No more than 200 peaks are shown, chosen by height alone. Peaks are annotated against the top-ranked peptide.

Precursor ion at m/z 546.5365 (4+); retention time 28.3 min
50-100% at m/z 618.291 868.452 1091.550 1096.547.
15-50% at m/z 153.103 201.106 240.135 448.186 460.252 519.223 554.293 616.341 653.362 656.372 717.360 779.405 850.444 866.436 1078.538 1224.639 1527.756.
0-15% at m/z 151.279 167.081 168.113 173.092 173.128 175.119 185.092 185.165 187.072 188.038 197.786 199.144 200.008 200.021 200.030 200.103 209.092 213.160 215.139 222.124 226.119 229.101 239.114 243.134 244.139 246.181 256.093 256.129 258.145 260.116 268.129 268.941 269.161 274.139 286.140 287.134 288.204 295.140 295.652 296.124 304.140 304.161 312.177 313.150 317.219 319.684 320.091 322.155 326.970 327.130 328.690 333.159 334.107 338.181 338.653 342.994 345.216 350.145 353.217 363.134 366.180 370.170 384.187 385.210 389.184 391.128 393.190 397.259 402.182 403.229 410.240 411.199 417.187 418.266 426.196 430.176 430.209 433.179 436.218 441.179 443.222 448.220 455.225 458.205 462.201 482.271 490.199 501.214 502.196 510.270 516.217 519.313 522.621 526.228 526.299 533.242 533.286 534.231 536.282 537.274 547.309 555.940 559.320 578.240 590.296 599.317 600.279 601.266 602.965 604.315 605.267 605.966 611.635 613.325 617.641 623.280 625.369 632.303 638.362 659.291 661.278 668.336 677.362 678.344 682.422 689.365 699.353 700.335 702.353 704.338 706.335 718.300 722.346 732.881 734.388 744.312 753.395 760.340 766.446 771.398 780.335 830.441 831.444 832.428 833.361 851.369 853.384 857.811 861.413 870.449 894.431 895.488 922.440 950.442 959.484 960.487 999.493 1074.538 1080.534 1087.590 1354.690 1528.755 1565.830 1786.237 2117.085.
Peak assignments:
| m/z | ion |
|---|---|
| 246.181 | y2 +VK |
| 317.219 | y3 +A |
| 418.266 | y4 +T |
| 519.313 | y5 +T |
| 656.372 | y6 +H |
| 328.690 | y6++ |
| 771.398 | y7 +D |
| 868.452 | y8 +P |
| 999.493 | y9 +M |
| 1096.547 | y10 +P |
| 1224.639 | y11 +K |
| 1565.830 | y14 +VIE |
| 522.621 | y14+++ |
| 333.159 | b3 +KGM[+15.9949] |
| 167.081 | b3++ |
| 448.186 | b4 +D |
| 519.223 | b5 +A |
| 260.116 | b5++ |
| 618.291 | b6 +V |
| 717.360 | b7 +V |
| 830.441 | b8 +I |
| 959.484 | b9 +E |
| 1087.590 | b10 +K |
| 1527.756 | b14 |
| 638.362 | y6-H2O |
| 319.684 | y6-H2O++ |
| 753.395 | y7-H2O |
| 850.444 | y8-H2O |
| 1078.538 | y10-H2O |
| 604.315 | y11-NH3++ |
| 668.336 | y12-H2O++ |
| 168.113 | b2-H2O |
| 269.161 | b3-CH4SO |
| 384.187 | b4-CH4SO |
| 430.176 | b4-H2O |
| 455.225 | b5-CH4SO |
| 501.214 | b5-H2O |
| 502.196 | b5-NH3 |
| 554.293 | b6-CH4SO |
| 600.279 | b6-H2O |
| 601.266 | b6-NH3 |
| 653.362 | b7-CH4SO |
| 699.353 | b7-H2O |
| 700.335 | b7-NH3 |
| 766.446 | b8-CH4SO |
| 895.488 | b9-CH4SO |
| 590.296 | a6 |
| 689.365 | a7 |
| 173.092 | int. TA |
| 185.165 | int. VI-CO |
| 187.072 | int. DA |
| 199.144 | int. VV |
| 201.106 | int. PM-CO |
| 213.160 | int. VI |
| 215.139 | int. IE-CO |
| 229.101 | int. PM |
| 239.114 | int. HT |
| 240.135 | int. EK-H2O |
| 243.134 | int. IE |
| 256.129 | int. TTA-H2O |
| 258.145 | int. EK |
| 274.139 | int. TTA |
| 286.140 | int. DAV |
| 320.091 | int. GM[+15.9949]D |
| 334.107 | int. M[+15.9949]DA |
| 350.145 | int. PDH |
| 385.210 | int. DAVV |
| 391.128 | int. GM[+15.9949]DA |
| 411.199 | int. HTTA |
| 441.179 | int. PMPD |
| 578.240 | int. PMPDH |
| 623.280 | int. PDHTTA |
| 244.139 | int. IE isotope |
| 831.444 | b8 isotope |
| 960.487 | b9 isotope |
| 1528.755 | b14 isotope |
Candidate: KGM[+15.9949]DAVVIEKPMPDHTTAVK
Probability correct: 99%
Competing matches: none close
Matched intensity: 63% | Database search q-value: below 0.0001 | Protein match: Acetate kinase (ackA, A0A0B7H073) | Neutral mass: 2182.117 Da | Order not fixed by the main ion series: K1-M3, V19-K20

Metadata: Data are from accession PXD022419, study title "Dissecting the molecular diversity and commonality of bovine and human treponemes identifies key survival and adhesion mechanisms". Experimental condition: organism: Treponema phagedenis; material: cell pellet. Protein cleavage by trypsin. Measured on Q Exactive.